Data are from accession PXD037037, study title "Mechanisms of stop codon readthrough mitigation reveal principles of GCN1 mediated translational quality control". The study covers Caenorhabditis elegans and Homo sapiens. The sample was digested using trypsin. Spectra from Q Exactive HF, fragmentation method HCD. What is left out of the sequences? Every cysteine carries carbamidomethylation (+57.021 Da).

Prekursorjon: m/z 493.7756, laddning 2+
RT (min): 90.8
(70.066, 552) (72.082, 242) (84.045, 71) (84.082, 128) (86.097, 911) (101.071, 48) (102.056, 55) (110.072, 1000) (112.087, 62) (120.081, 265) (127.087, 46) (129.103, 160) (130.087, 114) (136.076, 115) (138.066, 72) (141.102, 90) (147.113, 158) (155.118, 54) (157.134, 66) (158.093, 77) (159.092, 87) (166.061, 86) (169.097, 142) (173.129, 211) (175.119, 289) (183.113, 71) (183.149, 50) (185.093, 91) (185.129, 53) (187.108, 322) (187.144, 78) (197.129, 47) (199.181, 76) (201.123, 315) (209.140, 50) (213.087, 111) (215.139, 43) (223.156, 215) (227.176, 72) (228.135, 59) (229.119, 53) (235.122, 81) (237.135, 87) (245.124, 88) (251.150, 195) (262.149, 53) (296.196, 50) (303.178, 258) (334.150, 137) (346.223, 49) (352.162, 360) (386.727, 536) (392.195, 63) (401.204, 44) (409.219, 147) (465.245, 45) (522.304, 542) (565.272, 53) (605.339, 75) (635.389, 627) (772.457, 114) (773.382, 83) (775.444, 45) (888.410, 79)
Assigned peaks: 72.082 (immonium V), 86.097 (immonium L/I), 110.072 (immonium H), 112.087 (immonium R-NH3), 120.081 (immonium F), 158.093 (y(1)-NH3), 175.119 (y(1)), 187.108 (a(2)), 199.181 (int LL-CO), 209.140 (int VH-CO), 223.156 (int HL-CO), 227.176 (int LL), 237.135 (int VH), 245.124 (y(2)-NH3), 251.150 (int HL), 262.149 (y(2)), 334.150 (b(3)-H2O), 352.162 (b(3)), 386.727 (y(6)++), 392.195 (y(3)-NH3), 409.219 (y(3)), 465.245 (b(4)), 522.304 (y(4)), 635.389 (y(5))
Assignment: DVHLLFSR
Estimated confidence: near certain, 99%
PTMs: none; Theoretical neutral mass: 985.5345 Da; Error: +2.2 ppm; Matched intensity: 61%; Backbone bonds with an ion: 6 of 7; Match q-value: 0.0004; Observed mass: 985.537 Da